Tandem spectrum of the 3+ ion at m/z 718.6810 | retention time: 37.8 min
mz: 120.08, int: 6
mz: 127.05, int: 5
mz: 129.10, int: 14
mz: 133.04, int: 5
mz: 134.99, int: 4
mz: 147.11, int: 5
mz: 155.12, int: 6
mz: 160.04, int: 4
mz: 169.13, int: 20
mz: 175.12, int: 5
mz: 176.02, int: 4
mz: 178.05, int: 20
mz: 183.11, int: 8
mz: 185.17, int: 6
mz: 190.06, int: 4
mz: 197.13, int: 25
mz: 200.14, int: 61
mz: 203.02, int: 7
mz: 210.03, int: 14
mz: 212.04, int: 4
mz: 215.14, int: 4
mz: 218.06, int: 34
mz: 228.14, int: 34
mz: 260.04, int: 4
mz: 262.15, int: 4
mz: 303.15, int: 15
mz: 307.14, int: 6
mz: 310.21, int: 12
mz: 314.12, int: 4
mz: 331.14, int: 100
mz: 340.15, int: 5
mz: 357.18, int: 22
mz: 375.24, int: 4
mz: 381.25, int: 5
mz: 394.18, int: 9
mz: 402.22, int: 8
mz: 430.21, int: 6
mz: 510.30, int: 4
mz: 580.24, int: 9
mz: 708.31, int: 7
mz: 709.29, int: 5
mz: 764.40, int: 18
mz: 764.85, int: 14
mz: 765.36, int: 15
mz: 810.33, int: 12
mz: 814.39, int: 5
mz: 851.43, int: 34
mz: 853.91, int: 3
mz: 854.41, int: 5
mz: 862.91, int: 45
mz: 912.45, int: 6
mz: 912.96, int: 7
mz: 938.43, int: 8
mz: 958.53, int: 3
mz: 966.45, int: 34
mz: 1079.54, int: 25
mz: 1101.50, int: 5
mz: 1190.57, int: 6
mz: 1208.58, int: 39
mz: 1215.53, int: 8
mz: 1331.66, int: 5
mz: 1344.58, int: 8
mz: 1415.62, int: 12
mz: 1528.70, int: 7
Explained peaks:
y1 +K 147.11
y2 +C(+57.02) 307.14
y3 +S 394.18
y5 +GE 580.24
y6 +E 709.29
y7 +T 810.33
y8 +K 938.43
y9 +Y 1101.50
y10 +N 1215.53
y11 +E 1344.58
y12 +A 1415.62
y12^2 708.31
y13 +L 1528.70
y13^2 764.85
y14^2 +V 814.39
y15^2 +P 862.91
y16^2 +V 912.45
b2 +C(+57.02)G 218.06
b3 +L 331.14
b4 +V 430.21
y1-H2O 129.10
y15-H2O^2 853.91
a1 133.04
a2 190.06
a3 303.15
a4 402.22
int VP-CO 169.13
int VP 197.13
int LVP 310.21
int PVLAE 510.30
y15-H2O^2 iso1 854.41
What it could be:
1) C(+57.02)GLVPVLAENYKTEGESC(+57.02)K | 0.99
Elemental formula: C91H148N24O32S2
Calculated mass: 2153.0133 Da
Precursor mass error: +3.7 ppm
Cleavages seen: 16 of 18
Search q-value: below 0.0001
Neutral mass: 2153.021 Da

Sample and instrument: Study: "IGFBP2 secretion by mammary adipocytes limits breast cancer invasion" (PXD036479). The sample was sourced from Homo sapiens. Conditions of this sample: material: conditioned medium; extract: GFP-trap immunoprecipitation after DTBP cross-linking. Proteolysis: trypsin. The spectra come from Q Exactive HF, and fragmentation was by HCD.